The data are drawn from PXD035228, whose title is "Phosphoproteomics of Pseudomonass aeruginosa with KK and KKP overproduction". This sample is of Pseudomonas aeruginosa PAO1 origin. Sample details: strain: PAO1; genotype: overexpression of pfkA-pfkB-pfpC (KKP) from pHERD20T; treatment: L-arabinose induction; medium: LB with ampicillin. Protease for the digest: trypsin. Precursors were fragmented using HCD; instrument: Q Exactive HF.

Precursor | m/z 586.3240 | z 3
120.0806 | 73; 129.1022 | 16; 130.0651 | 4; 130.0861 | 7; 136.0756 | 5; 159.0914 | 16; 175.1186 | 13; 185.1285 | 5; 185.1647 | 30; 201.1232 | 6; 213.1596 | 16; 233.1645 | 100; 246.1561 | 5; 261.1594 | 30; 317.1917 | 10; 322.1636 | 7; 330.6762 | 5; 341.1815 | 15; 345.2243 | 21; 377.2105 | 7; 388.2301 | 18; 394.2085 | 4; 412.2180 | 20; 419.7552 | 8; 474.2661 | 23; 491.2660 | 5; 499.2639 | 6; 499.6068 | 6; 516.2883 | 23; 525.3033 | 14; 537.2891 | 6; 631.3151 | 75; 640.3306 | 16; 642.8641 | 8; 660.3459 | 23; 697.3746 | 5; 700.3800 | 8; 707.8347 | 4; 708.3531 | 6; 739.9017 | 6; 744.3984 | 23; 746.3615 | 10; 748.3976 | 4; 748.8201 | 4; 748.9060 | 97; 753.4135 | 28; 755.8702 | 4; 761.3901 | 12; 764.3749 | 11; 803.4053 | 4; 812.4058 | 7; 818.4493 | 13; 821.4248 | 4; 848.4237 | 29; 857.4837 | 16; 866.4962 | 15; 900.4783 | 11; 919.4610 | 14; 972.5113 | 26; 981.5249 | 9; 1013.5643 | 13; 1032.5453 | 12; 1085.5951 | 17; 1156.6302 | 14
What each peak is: 175.1186 (y1), 246.1561 (y2), 317.1917 (y3), 388.2301 (y4), 516.2883 (y5), 631.3151 (y6), 744.3984 (y7), 857.4837 (y8), 972.5113 (y9), 1085.5951 (y10), 1156.6302 (y11), 642.8641 (y12++), 700.3800 (y13++), 748.9060 (y14++), 499.6068 (y14+++), 261.1594 (b2), 900.4783 (b8), 1013.5643 (b9), 499.2639 (y5-NH3), 739.9017 (y14-H2O++), 233.1645 (a2), 185.1285 (internal-AI), 341.1815 (internal-PDK), 412.2180 (internal-PDKA), 525.3033 (internal-PDKAI), 640.3306 (internal-PDKAID), 120.0806 (imm F)
Match: FLPDKAIDLIDQAAAR, probability 98%
Modifications: none; Monoisotopic mass: 1755.9519 Da; Error: -1.0 ppm; Bonds covered: 14 of 15; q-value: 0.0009; Source protein: Probable ClpA/B protease ATP binding subunit (PA0459, Q9I659); Location: 388-403; Neutral mass: 1755.950 Da; Residues the ladder does not order: F1-L2